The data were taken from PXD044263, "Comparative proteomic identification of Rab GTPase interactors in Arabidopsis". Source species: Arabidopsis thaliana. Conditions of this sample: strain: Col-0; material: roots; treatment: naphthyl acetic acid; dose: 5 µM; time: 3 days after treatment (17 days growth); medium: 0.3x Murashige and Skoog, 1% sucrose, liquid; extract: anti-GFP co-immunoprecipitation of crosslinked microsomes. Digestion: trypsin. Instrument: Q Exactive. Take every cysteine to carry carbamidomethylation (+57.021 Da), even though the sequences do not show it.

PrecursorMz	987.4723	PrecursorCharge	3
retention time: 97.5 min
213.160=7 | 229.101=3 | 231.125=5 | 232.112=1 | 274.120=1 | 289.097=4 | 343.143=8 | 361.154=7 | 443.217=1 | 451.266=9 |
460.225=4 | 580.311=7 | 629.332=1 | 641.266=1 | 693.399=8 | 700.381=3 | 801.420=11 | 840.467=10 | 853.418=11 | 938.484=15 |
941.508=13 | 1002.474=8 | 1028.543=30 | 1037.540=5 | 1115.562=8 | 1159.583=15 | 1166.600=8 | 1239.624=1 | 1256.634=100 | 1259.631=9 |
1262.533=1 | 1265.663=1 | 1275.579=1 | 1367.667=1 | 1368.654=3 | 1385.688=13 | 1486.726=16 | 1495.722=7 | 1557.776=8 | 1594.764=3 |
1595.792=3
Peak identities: 451.266 = y3 +YIR, 580.311 = y4 +E, 693.399 = y5 +L, 840.467 = y6 +F, 941.508 = y7 +T, 1028.543 = y8 +S, 1159.583 = y9 +M, 1256.634 = y10 +P, 1385.688 = y11 +E, 1486.726 = y12 +T, 1557.776 = y13 +A, 213.160 = b2 +LV, 443.217 = b4 +DD, 1002.474 = b8, 1115.562 = b9 +L, 1275.579 = b10 +C, 1239.624 = y10-17, 1367.667 = y11-18, 1368.654 = y11-17, 853.418 = b7-18, 229.101 = int PM, 289.097 = int CQ
Candidates:
- LVDDYKHMLCQATEPMSTFLEYIR [confident, 99%]
PTMs: only the fixed ones; Formula: C131H202N32O40S3; Calculated monoisotopic mass: 2959.3918 Da; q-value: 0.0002; Measured neutral mass: 2959.395 Da
Looks chimeric with: VTCVVVDISKDDPEVQFSWFVDDVEVHTAQTQPR (4+), giving 361.154 = b3, 460.225 = b4, 801.420 = y7, 938.484 = y8, 1166.600 = y10, 1265.663 = y11, 1495.722 = y13